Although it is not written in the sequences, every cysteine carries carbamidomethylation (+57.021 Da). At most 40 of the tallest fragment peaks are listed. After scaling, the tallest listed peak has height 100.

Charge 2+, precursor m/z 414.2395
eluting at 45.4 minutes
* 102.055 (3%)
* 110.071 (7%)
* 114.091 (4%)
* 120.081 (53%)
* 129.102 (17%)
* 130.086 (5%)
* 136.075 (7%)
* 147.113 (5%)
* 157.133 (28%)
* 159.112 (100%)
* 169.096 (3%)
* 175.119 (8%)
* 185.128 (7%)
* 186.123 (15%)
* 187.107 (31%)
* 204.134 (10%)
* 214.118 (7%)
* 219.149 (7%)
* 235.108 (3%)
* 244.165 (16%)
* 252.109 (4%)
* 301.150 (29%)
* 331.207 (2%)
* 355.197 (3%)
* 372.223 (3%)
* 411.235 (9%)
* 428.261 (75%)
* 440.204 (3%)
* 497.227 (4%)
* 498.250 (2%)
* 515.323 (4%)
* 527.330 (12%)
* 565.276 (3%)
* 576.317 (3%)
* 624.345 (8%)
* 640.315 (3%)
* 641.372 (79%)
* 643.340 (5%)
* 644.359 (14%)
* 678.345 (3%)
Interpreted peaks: 175.12 (y1), 331.21 (y3), 428.26 (y4), 527.33 (y5), 641.37 (y6), 187.11 (b2), 301.15 (b3), 411.24 (y4-17), 624.35 (y6-17), 169.10 (b2-18), 159.11 (a2), 186.12 (int. VN-28), 214.12 (int. VN)
Sequence: SVNVPGVR
Confidence in the match: firm, 99%
PTMs: none
Formula: C35H62N12O11
Calculated mass: 826.4661 Da
Explained intensity: 63%
Order taken from the database: S1-V2, G6-V7

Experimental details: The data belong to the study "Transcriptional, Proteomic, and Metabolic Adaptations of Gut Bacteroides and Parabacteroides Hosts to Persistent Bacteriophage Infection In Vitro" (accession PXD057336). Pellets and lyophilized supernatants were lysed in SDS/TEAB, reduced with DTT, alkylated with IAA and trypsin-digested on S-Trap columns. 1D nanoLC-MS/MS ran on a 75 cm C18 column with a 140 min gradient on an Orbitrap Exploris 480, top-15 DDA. The peptides come from proteins digested with trypsin. Spectra from Orbitrap Exploris 480, fragmentation method HCD.